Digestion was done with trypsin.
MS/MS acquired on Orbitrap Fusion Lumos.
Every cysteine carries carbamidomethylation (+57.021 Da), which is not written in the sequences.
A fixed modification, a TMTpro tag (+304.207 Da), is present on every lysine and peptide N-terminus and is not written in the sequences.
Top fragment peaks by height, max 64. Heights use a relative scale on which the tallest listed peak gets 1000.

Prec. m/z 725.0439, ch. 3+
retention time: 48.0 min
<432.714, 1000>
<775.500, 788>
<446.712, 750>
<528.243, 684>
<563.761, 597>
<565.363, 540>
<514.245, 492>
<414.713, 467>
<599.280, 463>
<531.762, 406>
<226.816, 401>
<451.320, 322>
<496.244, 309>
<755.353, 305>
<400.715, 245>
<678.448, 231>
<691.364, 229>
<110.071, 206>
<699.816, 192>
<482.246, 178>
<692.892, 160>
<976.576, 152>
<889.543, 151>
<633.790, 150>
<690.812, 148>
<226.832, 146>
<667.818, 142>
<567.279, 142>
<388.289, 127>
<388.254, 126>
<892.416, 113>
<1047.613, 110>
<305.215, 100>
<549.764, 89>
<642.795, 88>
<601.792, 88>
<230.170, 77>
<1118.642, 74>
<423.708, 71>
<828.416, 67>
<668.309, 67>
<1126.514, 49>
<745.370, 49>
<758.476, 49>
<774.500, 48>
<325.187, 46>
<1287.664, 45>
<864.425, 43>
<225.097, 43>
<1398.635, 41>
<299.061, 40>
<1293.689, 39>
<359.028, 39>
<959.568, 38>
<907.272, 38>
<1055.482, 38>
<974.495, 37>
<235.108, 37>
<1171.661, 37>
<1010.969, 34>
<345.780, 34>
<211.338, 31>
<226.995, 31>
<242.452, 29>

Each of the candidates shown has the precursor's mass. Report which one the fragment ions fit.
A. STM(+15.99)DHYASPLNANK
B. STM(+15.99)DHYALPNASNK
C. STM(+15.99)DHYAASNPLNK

The answer is C.

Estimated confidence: 99%
Fragment annotation: 451.320 -> y1, 565.363 -> y2, 678.448 -> y3, 775.500 -> y4, 388.254 -> y4++, 889.543 -> y5, 976.576 -> y6, 1047.613 -> y7, 1118.642 -> y8, 755.353 -> b4, 892.416 -> b5, 446.712 -> b5++, 1055.482 -> b6, 528.243 -> b6++, 1126.514 -> b7, 563.761 -> b7++, 599.280 -> b8++, 642.795 -> b9++, 1398.635 -> b10, 699.816 -> b10++, 758.476 -> y4-NH3, 828.416 -> b5-CH4SO, 633.790 -> b9-H2O++, 690.812 -> b10-H2O++, 864.425 -> a5, 235.108 -> internal YA, 325.187 -> internal NPL, 110.071 -> imm(H), 305.215 -> cleaved tag